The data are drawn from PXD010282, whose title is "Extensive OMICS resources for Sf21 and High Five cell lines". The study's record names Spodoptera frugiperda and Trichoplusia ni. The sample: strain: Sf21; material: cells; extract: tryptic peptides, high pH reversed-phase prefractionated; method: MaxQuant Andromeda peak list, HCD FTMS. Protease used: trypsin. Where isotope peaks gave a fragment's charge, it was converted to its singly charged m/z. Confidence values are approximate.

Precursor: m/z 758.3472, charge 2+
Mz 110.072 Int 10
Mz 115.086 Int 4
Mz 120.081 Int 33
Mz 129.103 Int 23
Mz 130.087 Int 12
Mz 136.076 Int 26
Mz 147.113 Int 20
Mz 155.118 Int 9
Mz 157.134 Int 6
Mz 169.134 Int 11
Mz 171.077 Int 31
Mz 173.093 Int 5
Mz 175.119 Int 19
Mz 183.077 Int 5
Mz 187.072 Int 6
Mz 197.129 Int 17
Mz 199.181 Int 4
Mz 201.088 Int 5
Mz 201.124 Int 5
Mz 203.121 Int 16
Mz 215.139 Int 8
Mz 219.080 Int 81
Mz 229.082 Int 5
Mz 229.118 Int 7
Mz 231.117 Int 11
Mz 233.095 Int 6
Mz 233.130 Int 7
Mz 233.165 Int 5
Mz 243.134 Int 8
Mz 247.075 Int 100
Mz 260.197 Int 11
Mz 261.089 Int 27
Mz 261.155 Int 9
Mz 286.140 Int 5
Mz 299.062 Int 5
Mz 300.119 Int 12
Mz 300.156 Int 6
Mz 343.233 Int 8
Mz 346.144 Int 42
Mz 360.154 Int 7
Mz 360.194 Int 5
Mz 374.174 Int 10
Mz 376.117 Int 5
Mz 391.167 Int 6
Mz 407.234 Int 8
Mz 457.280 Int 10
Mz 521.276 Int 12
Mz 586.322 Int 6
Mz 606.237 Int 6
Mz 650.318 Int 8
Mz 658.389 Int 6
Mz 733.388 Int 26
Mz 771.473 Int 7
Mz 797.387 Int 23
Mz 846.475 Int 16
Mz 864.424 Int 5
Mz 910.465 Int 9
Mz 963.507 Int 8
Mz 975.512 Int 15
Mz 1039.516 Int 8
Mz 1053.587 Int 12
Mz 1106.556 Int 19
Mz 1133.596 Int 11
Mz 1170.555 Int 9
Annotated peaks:
mz,ion
147.113,y(1)
260.197,y(2)
407.234,y(3)
521.276,y(4)
650.318,y(5)
797.387,y(6)
910.465,y(7)
1039.516,y(8)
1170.555,y(9)
247.075,b(2)
346.144,b(3)
129.103,y(1)-H2O
130.087,y(1)-NH3
343.233,y(3)-CH4SO
457.280,y(4)-CH4SO
586.322,y(5)-CH4SO
733.388,y(6)-CH4SO
846.475,y(7)-CH4SO
975.512,y(8)-CH4SO
1106.556,y(9)-CH4SO
219.080,a(2)
203.121,int(MV-CO)
215.139,int(EI-CO)
231.117,int(MV)
233.095,int(ME-CO)
243.134,int(EI)
261.089,int(ME)
374.174,int(MEI)
120.081,F immonium
Best hit: DMVMEIFENM[Oxidation]LK
Est. probability: 99%
PTMs: oxidation on M10
Formula: C65H106N14O21S3
Calculated monoisotopic mass: 1514.6819 Da
Bond coverage: 10 of 11
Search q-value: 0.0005
From protein: Speckle targeted PIP5K1A-regulated poly(A) polymerase isoform X1 (LOC118267519, A0A9R0DN65)
Species: Spodoptera frugiperda
Measured neutral mass: 1514.680 Da
Order not fixed by the main ion series: D1-M2